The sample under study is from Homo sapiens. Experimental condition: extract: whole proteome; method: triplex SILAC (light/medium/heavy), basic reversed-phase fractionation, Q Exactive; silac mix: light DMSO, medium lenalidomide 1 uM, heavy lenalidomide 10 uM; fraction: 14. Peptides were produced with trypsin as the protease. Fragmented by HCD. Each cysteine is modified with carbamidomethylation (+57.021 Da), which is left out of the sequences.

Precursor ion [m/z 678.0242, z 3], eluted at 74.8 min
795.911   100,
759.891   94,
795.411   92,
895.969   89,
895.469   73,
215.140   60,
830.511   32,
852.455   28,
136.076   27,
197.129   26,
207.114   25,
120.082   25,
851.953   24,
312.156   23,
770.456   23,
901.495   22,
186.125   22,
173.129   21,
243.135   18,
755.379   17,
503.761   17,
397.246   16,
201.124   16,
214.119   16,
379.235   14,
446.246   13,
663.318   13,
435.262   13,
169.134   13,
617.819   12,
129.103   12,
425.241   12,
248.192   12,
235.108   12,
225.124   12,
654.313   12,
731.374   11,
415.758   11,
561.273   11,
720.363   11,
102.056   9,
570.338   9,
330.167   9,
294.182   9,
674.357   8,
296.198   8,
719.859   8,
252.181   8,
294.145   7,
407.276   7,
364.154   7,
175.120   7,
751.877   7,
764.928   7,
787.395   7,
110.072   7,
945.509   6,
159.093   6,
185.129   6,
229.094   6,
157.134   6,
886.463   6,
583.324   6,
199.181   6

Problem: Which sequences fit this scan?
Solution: ELSLAGNLLDDRGMTALSR
How sure: 0.99

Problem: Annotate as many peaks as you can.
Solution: 175.120 is y1, 446.246 is y8 2+, 503.761 is y9 2+, 561.273 is y10 2+, 617.819 is y11 2+, 674.357 is y12 2+, 759.891 is y14 2+, 795.411 is y15 2+, 851.953 is y16 2+, 895.469 is y17 2+, 243.135 is b2, 330.167 is b3, 886.463 is y17-H2O 2+, 225.124 is b2-H2O, 312.156 is b3-H2O, 425.241 is b4-H2O, 102.056 is a1, 215.140 is a2, 157.134 is internal-LA-CO, 173.129 is internal-LS-CO, 185.129 is internal-LA, 201.124 is internal-LS, 795.911 is y15 2+ isotope, 852.455 is y16 2+ isotope, 895.969 is y17 2+ isotope

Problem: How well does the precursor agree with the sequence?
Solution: The m/z calculates to 678.0212, so the error is +4.4 ppm.

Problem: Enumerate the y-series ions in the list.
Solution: y1, y8, y9, y10, y11, y12, y14, y15, y16 and y17.

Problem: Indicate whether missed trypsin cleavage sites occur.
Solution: 1, located after R12.

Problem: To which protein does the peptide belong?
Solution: Capping protein, Arp2/3 and myosin-I linker protein 2 (CARMIL2, Q6F5E8), residues 279 to 297.